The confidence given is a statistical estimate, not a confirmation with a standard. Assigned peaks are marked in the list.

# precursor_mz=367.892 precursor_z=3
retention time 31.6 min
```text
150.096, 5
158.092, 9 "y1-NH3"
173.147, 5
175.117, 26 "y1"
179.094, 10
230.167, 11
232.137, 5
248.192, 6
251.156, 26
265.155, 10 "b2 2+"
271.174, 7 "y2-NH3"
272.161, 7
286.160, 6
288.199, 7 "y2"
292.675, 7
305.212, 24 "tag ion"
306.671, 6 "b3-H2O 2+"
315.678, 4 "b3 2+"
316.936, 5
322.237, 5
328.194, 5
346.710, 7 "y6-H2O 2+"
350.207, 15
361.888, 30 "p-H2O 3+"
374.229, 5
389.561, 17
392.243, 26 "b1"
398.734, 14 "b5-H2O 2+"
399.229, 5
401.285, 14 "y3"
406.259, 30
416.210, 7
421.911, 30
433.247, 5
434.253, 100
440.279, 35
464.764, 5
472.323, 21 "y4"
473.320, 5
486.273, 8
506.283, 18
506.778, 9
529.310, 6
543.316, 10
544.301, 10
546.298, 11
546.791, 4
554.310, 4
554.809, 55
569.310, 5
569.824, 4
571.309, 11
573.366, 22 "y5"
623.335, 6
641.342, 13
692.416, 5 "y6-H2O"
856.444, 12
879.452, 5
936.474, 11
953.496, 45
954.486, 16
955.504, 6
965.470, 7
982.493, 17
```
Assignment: (tmtpro)-SHTALLR
ID confidence: 99%
Mods: a TMTpro tag on the N-terminus | Calculated mass: 1100.6627 Da | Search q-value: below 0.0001 | Organism: Homo sapiens | Precursor neutral mass: 1100.654 Da | Order not fixed by the main ion series: none

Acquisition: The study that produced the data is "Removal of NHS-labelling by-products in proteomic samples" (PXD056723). The study covers Homo sapiens and Bos taurus. Recorded for this sample: strain: Expi293; material: cell line tryptic peptides; treatment: Tris quench. Protein cleavage by trypsin. How were the spectra acquired? On Orbitrap Ascend, using HCD.